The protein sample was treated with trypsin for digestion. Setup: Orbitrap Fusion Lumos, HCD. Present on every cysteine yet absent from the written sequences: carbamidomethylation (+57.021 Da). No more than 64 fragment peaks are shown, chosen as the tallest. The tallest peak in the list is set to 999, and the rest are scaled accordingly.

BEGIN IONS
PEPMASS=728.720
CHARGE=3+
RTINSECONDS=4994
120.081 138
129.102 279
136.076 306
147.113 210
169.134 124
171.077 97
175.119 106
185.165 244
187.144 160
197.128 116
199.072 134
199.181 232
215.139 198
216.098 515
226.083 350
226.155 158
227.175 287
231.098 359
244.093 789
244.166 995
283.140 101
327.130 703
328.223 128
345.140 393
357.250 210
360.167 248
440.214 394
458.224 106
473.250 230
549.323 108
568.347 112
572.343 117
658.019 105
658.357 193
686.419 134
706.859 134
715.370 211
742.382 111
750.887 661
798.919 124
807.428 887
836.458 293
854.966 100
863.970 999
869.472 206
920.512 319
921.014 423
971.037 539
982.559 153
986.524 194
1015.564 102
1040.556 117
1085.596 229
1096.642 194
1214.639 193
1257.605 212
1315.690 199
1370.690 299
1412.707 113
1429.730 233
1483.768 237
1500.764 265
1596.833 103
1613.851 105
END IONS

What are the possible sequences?
NETIILANTENTELRDLPK
P(correct): 99%

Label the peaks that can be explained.
147.113 = y(1)+, 244.166 = y(2)+, 357.250 = y(3)+, 1085.596 = y(9)+, 1214.639 = y(10)+, 1315.690 = y(11)+, 1429.730 = y(12)+, 715.370 = y(12)++, 1500.764 = y(13)+, 750.887 = y(13)++, 1613.851 = y(14)+, 807.428 = y(14)++, 863.970 = y(15)++, 920.512 = y(16)++, 971.037 = y(17)++, 244.093 = b(2)+, 345.140 = b(3)+, 458.224 = b(4)+, 869.472 = b(8)+, 129.102 = y(1)-H2O+, 226.155 = y(2)-H2O+, 1412.707 = y(12)-NH3+, 706.859 = y(12)-NH3++, 1596.833 = y(14)-NH3+, 798.919 = y(14)-NH3++, 854.966 = y(15)-H2O++, 226.083 = b(2)-H2O+, 327.130 = b(3)-H2O+, 440.214 = b(4)-H2O+, 216.098 = a(2)+, 187.144 = internal-TI-CO, 197.128 = internal-TI-H2O, 199.181 = internal-II-CO, 215.139 = internal-TI, 227.175 = internal-II, 231.098 = internal-ET, 328.223 = internal-TII, 921.014 = y(16)++ 13C

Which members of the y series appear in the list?
y1, y2, y3, y9, y10, y11, y12, y13, y14, y15, y16 and y17.